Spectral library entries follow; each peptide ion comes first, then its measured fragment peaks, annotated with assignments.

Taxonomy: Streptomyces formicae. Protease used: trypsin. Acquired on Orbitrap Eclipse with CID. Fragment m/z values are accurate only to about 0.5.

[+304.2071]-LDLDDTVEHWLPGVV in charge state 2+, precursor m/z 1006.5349
1851.8 (12)
1642.8 (90) "b11 isotope"
1641.8 (225) "b11"
1529.7 (31) "b10 isotope"
1528.7 (69) "b10"
1480.7 (14) "y13 isotope"
1479.7 (22) "y13"
1362.6 (28)
1342.6 (73) "b9"
1320.6 (14)
1306.1 (23)
1251.6 (24) "y11"
1206.6 (56) "b8 isotope"
1205.6 (113) "b8"
1168.6 (15)
1142.1 (28)
1136.6 (23) "y10"
1113.6 (12)
1109.5 (14)
1085.0 (12)
1076.6 (32) "b7"
1056.5 (12)
988.4 (20)
977.5 (15)
966.4 (12)
957.7 (32)
957.0 (10)
948.5 (68)
948.0 (263) "b14^2+"
936.5 (15)
934.6 (10)
934.0 (59)
908.7 (12)
898.9 (31)
898.4 (42)
889.4 (17)
876.5 (53) "b5"
871.0 (22)
870.3 (10)
869.9 (17)
821.6 (1000) "b11^2+"
821.1 (40)
812.5 (31)
807.9 (18)
807.4 (60) "y7"
766.3 (15)
765.4 (103)
764.9 (392) "b10^2+"
762.9 (17)
761.6 (19)
761.3 (21) "b4"
757.3 (13)
756.8 (26)
755.8 (11)
751.5 (22)
750.9 (57)
742.9 (10)
700.3 (14)
672.4 (36)
671.8 (195) "b9^2+"
657.9 (15)
533.4 (36) "b2"
484.3 (25) "y5"
371.2 (57) "y4"
Match probability: 0.99

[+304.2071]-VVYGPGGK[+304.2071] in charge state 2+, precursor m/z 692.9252
1231.7 (366)
1230.7 (907)
1229.7 (996)
1228.7 (552)
1227.6 (317)
1226.6 (318)
1225.6 (476)
1224.7 (206)
1156.6 (252)
983.6 (91)
982.6 (948)
981.5 (332) "y7"
962.5 (394)
961.9 (335)
961.5 (162)
960.0 (95)
959.3 (105)
936.5 (99)
883.4 (733)
882.4 (486) "y6"
873.1 (85)
872.7 (159)
871.9 (291)
814.6 (82)
799.3 (127)
724.4 (325)
723.5 (247) "b4"
720.4 (577)
719.3 (414) "y5"
684.8 (155)
684.3 (304)
682.2 (107)
681.8 (127)
681.1 (93)
679.1 (171)
676.5 (257)
676.2 (112)
675.4 (479)
673.2 (86)
672.7 (187)
670.6 (85)
667.4 (558)
666.4 (705) "b3"
665.2 (110)
663.4 (512)
662.7 (189)
662.3 (479) "y4"
658.3 (449)
649.2 (84)
641.9 (87)
605.2 (88)
604.4 (178)
572.3 (300)
563.4 (118)
517.4 (286)
508.3 (152) "y2"
504.3 (427)
503.4 (642) "b2"
451.3 (158) "y1"
405.3 (256) "b1 isotope"
404.3 (1000) "b1"
376.3 (280) "a1"
337.2 (132)
305.2 (103)
Match probability: 0.99

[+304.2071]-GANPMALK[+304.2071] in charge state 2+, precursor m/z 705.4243
1256.7 (92)
1255.7 (510)
1254.7 (545)
1253.7 (533)
1252.7 (547)
1251.7 (146)
1250.7 (197)
1249.7 (496)
1248.6 (122)
1180.6 (183)
1081.6 (127)
979.9 (82)
978.4 (78) "y6 isotope"
977.5 (249) "y6"
970.5 (82)
960.4 (77) "b7 isotope"
959.5 (323) "b7"
864.8 (77)
863.5 (484) "y5"
846.5 (223) "b6"
797.9 (77)
775.5 (138) "b5"
761.5 (132)
697.0 (365)
696.4 (424) "precursor-H2O^2+"
693.7 (73)
693.4 (87)
690.8 (214)
690.2 (72)
688.5 (119)
687.9 (79)
687.4 (221)
684.9 (214)
684.3 (207)
682.6 (109)
679.7 (112)
679.4 (241)
678.9 (457)
677.8 (110)
676.9 (99)
676.4 (99)
675.1 (102)
674.6 (76)
670.7 (365)
670.3 (462)
664.9 (135)
664.4 (94)
663.3 (90)
662.6 (72)
661.3 (156)
656.3 (123)
653.1 (1000)
648.4 (100)
635.5 (180) "y3"
631.2 (96)
600.4 (242)
564.4 (193) "y2"
563.5 (74)
547.3 (528) "b3"
475.3 (459)
451.3 (427) "y1"
433.2 (126) "b2"
362.2 (93) "b1"
230.1 (72)
Match probability: 0.99

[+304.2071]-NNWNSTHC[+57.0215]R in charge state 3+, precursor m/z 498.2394
774.3 (402) "y6"
768.5 (90)
757.2 (77) "y6-NH3"
719.3 (150) "b3"
670.5 (394)
669.9 (421)
668.9 (664)
668.4 (387)
667.8 (266)
667.3 (268)
666.7 (224)
661.3 (272) "y5 isotope"
660.3 (574) "y5"
659.8 (71) "b8^2+"
573.3 (263) "y4"
569.3 (602)
568.2 (133)
533.3 (694) "b2"
522.3 (111)
513.6 (146)
507.4 (73)
492.7 (1000)
492.2 (250)
489.3 (688)
487.0 (640)
486.5 (553)
486.1 (273)
483.6 (98)
482.6 (122)
481.4 (237)
480.7 (335) "y7^2+"
480.1 (666)
477.4 (81)
476.2 (83)
473.2 (79)
472.6 (80)
472.1 (329) "y3"
471.7 (156)
468.2 (110)
463.2 (85)
460.7 (111) "b5^2+"
452.2 (239)
451.3 (249)
447.3 (91)
445.6 (106)
441.1 (150)
419.1 (89) "b1"
408.7 (87)
363.7 (132)
360.2 (129)
351.6 (140)
346.7 (71)
346.1 (271)
343.1 (139)
337.7 (73)
337.2 (205)
336.2 (760)
335.2 (204) "y2"
330.6 (104) "y5^2+"
323.2 (84)
321.2 (120)
306.3 (106)
176.2 (105)
159.0 (153) "W immonium"
Match probability: 0.99